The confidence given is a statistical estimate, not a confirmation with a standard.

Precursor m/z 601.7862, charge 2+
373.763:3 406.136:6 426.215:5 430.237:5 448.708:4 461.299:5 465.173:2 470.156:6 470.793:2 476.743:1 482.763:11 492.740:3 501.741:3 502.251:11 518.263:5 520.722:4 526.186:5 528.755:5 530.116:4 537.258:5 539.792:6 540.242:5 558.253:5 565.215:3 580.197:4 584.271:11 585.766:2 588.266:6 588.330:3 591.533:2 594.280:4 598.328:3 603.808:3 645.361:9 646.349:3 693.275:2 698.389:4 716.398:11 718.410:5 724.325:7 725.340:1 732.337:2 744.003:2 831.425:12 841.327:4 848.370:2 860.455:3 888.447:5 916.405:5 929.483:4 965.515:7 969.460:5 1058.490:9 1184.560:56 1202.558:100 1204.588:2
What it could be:
1. EANGDAGEKSPK (99%)
Modifications: none
Formula: C48H79N15O21
Precursor error: +0.3 ppm
Protein's organism: Mus musculus
Observed mass: 1201.558 Da
Fragment annotation:
373.763 3 ?
406.136 6 ?
426.215 5 ?
430.237 5 ?
448.708 4 ?
461.299 5 ?
465.173 2 ?
470.156 6 b5-NH3
470.793 2 ?
476.743 1 ?
482.763 11 ?
492.740 3 y10-H2O++
501.741 3 ?
502.251 11 ?
518.263 5 ?
520.722 4 ?
526.186 5 ?
528.755 5 y11-NH3++
530.116 4 ?
537.258 5 ?
539.792 6 ?
540.242 5 ?
558.253 5 ?
565.215 3 ?
580.197 4 ?
584.271 11 ?
585.766 2 ?
588.266 6 ?
588.330 3 ?
591.533 2 ?
594.280 4 ?
598.328 3 ?
603.808 3 ?
645.361 9 y6
646.349 3 ?
693.275 2 ?
698.389 4 y7-H2O
716.398 11 y7
718.410 5 ?
724.325 7 ?
725.340 1 ?
732.337 2 ?
744.003 2 ?
831.425 12 y8
841.327 4 ?
848.370 2 ?
860.455 3 ?
888.447 5 y9
916.405 5 ?
929.483 4 ?
965.515 7 ?
969.460 5 ?
1058.490 9 ?
1184.560 56 ?
1202.558 100 ?
1204.588 2 ?

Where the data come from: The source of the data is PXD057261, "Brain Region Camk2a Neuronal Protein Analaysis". Taxon: Mus musculus. Recorded for this sample: extract: BONCAT-labelled protein enrichment (DBCO beads). The proteins had been digested by trypsin. Analysis was carried out on timsTOF Pro.